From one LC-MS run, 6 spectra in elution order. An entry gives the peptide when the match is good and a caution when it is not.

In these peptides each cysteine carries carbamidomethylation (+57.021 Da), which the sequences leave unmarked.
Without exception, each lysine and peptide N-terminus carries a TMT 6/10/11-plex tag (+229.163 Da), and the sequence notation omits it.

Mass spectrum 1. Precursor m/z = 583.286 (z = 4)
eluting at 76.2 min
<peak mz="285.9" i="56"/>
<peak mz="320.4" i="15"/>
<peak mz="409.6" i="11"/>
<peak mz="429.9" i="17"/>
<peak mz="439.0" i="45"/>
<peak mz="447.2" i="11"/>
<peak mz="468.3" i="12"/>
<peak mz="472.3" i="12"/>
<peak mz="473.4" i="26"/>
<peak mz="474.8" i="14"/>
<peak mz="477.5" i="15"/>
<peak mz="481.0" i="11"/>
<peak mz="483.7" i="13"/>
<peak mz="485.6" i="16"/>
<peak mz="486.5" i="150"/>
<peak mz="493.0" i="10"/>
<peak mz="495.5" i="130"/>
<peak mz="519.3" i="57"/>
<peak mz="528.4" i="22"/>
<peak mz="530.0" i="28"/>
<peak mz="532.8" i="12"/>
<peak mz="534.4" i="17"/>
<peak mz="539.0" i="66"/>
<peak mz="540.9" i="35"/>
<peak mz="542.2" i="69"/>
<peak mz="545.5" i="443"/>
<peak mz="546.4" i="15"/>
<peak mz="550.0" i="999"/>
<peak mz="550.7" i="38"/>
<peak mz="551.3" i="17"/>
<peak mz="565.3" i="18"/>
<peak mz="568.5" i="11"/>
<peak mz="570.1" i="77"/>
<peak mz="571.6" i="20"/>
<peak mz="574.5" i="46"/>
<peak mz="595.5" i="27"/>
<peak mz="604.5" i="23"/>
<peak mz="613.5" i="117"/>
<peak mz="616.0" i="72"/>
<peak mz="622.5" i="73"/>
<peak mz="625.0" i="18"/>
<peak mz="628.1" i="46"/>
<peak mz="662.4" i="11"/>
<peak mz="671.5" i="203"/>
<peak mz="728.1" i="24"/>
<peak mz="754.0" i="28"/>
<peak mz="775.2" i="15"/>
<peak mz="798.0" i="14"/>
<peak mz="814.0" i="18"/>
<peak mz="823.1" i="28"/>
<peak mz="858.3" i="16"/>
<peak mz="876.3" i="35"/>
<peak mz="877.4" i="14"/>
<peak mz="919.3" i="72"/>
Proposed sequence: MEIGDTLSTAEESS(ph)PPK, probability 0.85; MEIGDTLSTAEES(ph)SPPK, probability 0.10
Ions assigned (first sequence): 473.4 [y2], 495.5 [b7++], 528.4 [y8-H3PO4++], 570.1 [y3], 671.5 [y10++], 728.1 [y11++], 754.0 [b12++], 876.3 [b6], 877.4 [b6 iso1]

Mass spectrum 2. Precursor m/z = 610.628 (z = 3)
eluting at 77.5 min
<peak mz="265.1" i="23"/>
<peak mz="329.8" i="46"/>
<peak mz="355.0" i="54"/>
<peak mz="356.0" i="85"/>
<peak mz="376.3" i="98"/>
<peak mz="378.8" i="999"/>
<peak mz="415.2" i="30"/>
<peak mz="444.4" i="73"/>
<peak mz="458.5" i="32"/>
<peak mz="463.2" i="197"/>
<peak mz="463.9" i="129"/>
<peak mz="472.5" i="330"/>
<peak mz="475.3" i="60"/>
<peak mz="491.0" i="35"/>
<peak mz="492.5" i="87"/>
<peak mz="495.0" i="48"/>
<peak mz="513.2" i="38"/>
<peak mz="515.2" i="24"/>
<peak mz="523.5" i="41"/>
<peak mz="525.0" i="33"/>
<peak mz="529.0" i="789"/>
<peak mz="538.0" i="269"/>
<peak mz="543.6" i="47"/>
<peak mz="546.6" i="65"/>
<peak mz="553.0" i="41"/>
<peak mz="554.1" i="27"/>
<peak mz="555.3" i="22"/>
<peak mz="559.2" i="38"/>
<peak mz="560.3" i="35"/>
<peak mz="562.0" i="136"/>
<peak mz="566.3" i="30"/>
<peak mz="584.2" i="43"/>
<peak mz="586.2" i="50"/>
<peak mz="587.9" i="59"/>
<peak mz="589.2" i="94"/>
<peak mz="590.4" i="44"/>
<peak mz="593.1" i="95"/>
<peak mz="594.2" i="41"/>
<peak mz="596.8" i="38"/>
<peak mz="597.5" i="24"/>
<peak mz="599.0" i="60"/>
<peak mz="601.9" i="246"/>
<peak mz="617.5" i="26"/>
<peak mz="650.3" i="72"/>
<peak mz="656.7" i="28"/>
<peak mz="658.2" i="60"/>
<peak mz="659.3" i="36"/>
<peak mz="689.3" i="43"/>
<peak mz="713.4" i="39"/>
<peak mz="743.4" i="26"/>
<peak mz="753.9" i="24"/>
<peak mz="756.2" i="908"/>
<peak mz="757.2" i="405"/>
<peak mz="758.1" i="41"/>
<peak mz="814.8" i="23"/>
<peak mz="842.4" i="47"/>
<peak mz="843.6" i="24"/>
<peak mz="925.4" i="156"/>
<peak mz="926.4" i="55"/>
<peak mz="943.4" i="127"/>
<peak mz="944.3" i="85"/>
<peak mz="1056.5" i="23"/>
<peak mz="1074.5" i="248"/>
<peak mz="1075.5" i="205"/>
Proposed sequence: LQLEETMPS(ph)PYGR, probability 0.90; LQLEETMPSPY(ph)GR, probability 0.10
Ions assigned (first sequence): 378.8 [y6++], 463.2 [b6-H2O++], 472.5 [b6++], 529.0 [b7-H2O++], 538.0 [b7++], 559.2 [y9++], 566.3 [b3-H2O], 658.2 [y6-H3PO4], 713.4 [b4], 756.2 [y6], 757.2 [y6 iso1], 842.4 [b5], 925.4 [b6-H2O], 943.4 [b6], 944.3 [b6 iso1], 1074.5 [b7], 1075.5 [b7 iso1]

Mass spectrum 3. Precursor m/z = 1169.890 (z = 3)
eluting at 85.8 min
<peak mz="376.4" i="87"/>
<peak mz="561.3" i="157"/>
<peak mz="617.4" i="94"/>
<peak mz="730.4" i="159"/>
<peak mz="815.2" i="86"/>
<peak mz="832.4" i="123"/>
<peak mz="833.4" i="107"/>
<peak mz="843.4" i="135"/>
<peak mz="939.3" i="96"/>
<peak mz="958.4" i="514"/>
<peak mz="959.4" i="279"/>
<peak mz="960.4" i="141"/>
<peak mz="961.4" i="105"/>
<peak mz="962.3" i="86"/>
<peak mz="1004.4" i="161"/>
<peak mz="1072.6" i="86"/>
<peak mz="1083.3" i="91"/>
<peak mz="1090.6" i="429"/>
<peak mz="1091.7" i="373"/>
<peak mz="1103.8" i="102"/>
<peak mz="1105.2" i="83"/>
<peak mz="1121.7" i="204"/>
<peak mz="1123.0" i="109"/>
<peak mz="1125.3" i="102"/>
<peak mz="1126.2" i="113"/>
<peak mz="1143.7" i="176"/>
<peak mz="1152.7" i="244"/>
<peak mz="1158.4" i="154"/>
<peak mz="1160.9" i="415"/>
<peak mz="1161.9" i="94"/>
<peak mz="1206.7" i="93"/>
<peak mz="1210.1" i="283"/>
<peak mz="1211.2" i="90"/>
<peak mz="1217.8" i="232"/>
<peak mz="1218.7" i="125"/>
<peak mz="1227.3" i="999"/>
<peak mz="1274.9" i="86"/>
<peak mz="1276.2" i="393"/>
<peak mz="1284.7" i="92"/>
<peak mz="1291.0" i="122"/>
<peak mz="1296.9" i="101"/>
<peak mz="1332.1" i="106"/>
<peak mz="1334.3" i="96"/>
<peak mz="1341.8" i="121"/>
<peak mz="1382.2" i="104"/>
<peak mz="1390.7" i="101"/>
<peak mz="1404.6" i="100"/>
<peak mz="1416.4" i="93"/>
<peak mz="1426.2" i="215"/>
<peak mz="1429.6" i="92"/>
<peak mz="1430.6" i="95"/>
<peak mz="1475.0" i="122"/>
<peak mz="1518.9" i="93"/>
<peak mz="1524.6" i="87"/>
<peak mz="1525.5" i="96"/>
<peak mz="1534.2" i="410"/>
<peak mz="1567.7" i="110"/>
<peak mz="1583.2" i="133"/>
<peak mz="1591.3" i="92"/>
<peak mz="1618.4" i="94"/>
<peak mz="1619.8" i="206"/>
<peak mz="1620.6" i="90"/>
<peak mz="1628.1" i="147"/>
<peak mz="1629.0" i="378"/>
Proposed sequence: DSQGLLDS(ph)SLMASGTASRSEDEESLAGQK, probability 0.35; DSQGLLDSS(ph)LMASGTASRSEDEESLAGQK, probability 0.25; DSQGLLDSSLMASGTASRS(ph)EDEESLAGQK, probability 0.15; DSQGLLDSSLMAS(ph)GTASRSEDEESLAGQK, probability 0.10
Ions assigned (first sequence): 376.4 [y1], 561.3 [y3], 617.4 [b4], 730.4 [b5], 832.4 [y6], 843.4 [b6], 958.4 [b7], 959.4 [b7 iso1], 1072.6 [y8-H2O], 1090.6 [y8], 1091.7 [y8 iso1], 1125.3 [b8], 1160.9 [b21-H3PO4++], 1382.2 [b24++], 1404.6 [y11-NH3], 1429.6 [b12-H3PO4 or b25-H2O++], 1475.0 [y26++]

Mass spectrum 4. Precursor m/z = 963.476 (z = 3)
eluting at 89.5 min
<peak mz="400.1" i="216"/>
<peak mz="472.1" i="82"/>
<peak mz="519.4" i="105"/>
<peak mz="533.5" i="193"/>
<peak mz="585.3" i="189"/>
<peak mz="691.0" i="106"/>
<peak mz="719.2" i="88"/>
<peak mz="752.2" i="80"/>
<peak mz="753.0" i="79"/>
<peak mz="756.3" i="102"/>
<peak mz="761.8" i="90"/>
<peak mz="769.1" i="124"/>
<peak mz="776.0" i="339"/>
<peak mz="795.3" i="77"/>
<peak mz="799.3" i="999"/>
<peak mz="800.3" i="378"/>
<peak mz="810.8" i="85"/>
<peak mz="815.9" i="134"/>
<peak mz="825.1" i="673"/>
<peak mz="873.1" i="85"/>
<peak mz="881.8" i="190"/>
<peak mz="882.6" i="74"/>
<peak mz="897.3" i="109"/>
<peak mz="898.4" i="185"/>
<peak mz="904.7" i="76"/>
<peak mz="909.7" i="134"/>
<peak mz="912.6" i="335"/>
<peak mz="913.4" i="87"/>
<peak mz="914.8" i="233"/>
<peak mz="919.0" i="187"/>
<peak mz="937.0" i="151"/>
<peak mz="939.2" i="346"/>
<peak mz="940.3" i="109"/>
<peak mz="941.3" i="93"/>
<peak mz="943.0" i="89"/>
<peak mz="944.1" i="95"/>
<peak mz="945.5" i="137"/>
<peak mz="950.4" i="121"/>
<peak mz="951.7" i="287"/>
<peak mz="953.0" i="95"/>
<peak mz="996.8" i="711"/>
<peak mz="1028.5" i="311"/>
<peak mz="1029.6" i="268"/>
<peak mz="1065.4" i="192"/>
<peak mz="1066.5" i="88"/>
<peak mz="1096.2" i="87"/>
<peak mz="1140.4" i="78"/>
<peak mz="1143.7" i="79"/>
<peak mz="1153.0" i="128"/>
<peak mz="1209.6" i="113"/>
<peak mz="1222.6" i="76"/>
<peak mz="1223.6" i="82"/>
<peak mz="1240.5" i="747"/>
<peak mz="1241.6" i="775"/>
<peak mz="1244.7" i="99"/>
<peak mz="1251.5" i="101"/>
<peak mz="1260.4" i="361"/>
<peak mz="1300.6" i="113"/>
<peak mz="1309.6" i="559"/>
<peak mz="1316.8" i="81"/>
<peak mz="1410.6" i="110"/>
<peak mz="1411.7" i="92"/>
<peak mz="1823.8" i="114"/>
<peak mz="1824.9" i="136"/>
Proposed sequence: RESNT(ph)PAPSTQGLPDSWGIIAEPR, probability 0.55; RES(ph)NTPAPSTQGLPDSWGIIAEPR, probability 0.45
Ions assigned (first sequence): 400.1 [b5-H3PO4++], 472.1 [y4], 585.3 [y5], 691.0 [b11-H3PO4++], 719.2 [b12-H3PO4++], 776.0 [b13-H3PO4++], 799.3 [b5-H3PO4], 800.3 [b5-H3PO4 iso1], 815.9 [b13-H2O++], 825.1 [b13++], 881.8 [b15-H3PO4++], 897.3 [b5], 912.6 [y17++], 996.8 [y19++], 1028.5 [y9], 1065.4 [b7], 1066.5 [b7 iso1], 1096.2 [b18++], 1153.0 [b19++], 1209.6 [b20++], 1222.6 [y11-H2O], 1223.6 [y11-NH3], 1240.5 [y11], 1244.7 [b21++], 1260.4 [b22-H3PO4++], 1300.6 [b22-NH3++ or b22-H2O++], 1309.6 [b22++], 1410.6 [y13], 1411.7 [y13 iso1], 1823.8 [y17], 1824.9 [y17 iso1]

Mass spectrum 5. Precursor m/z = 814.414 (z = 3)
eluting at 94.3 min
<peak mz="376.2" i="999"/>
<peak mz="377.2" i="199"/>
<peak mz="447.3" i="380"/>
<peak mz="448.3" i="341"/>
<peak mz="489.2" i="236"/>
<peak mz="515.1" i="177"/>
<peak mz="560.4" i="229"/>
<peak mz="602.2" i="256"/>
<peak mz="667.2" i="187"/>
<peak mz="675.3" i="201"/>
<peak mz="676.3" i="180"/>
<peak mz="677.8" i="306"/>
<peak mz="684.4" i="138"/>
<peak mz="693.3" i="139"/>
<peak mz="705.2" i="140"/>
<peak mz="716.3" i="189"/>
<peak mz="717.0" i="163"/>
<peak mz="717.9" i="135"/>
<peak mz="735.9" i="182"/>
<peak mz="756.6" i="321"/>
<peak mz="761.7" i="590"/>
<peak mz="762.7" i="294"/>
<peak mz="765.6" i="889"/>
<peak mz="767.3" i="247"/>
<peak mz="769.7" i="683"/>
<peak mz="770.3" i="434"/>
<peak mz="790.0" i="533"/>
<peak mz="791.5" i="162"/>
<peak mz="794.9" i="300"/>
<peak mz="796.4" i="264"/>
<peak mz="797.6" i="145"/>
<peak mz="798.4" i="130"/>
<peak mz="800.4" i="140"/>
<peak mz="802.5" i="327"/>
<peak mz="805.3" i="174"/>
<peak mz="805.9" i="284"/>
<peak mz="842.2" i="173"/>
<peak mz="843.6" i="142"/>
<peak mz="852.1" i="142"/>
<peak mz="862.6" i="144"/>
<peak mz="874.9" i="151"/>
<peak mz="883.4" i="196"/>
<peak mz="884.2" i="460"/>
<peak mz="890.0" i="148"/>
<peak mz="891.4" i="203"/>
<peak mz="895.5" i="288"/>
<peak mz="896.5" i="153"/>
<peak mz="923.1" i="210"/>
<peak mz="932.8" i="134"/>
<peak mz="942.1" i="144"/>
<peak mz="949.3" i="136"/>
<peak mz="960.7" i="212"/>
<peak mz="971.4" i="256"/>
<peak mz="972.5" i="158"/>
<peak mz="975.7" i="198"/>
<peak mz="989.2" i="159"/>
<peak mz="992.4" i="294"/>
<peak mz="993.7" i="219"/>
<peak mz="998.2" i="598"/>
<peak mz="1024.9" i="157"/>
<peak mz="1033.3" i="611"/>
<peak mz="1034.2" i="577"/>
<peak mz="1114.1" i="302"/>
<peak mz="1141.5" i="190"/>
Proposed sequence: SMPPSLETS(ph)PITDTDLAK, probability 0.85; SMPPSLET(ph)SPITDTDLAK, probability 0.15
Ions assigned (first sequence): 376.2 [y1], 377.2 [y1 iso1], 447.3 [y2], 560.4 [y3], 675.3 [y4], 735.9 [y11++], 800.4 [y12++], 884.2 [b14++], 891.4 [y6], 949.3 [y15++ or b16-H3PO4++], 971.4 [b7], 972.5 [b7 iso1], 992.4 [y7], 998.2 [b16++], 1033.3 [b17++]

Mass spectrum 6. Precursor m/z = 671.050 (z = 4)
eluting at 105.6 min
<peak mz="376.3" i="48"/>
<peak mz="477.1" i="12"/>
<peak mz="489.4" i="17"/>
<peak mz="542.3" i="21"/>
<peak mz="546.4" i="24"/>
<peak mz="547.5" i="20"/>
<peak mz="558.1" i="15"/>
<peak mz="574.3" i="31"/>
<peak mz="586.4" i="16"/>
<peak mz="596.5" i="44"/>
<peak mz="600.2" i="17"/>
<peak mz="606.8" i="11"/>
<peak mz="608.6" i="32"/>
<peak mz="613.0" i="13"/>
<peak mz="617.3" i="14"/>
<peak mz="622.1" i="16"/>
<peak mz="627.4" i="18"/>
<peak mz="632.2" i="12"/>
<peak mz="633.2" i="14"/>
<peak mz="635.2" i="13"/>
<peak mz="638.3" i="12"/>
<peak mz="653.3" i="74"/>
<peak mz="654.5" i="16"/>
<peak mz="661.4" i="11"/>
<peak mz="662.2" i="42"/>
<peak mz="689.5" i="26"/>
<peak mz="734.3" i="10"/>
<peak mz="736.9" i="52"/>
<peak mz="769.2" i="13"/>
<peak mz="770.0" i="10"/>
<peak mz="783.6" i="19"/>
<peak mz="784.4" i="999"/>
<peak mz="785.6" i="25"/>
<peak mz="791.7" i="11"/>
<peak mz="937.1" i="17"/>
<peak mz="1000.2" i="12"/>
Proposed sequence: FDS(ph)NEEDSASVFS(ph)PSFGLK, probability 0.25; FDSNEEDS(ph)ASVFS(ph)PSFGLK, probability 0.20; FDSNEEDSAS(ph)VFS(ph)PSFGLK, probability 0.15; FDS(ph)NEEDSASVFSPS(ph)FGLK, probability 0.05
Ions assigned (first sequence): 376.3 [y1], 546.4 [y3], 596.5 [y8++], 689.5 [y10++], 736.9 [b11-H2O++]

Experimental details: The sample under study is from Homo sapiens. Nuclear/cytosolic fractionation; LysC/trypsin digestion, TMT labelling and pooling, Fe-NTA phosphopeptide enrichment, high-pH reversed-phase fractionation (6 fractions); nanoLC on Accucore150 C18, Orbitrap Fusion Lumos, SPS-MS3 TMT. The sample: strain: HEK293T; material: cells; extract: phosphopeptide enrichment (Fe-NTA); fraction: 5. Proteolysis was carried out with trypsin. Fragment spectra were generated by CID and measured on Orbitrap Fusion Lumos. Expect fragment mass errors of up to 0.5 m/z.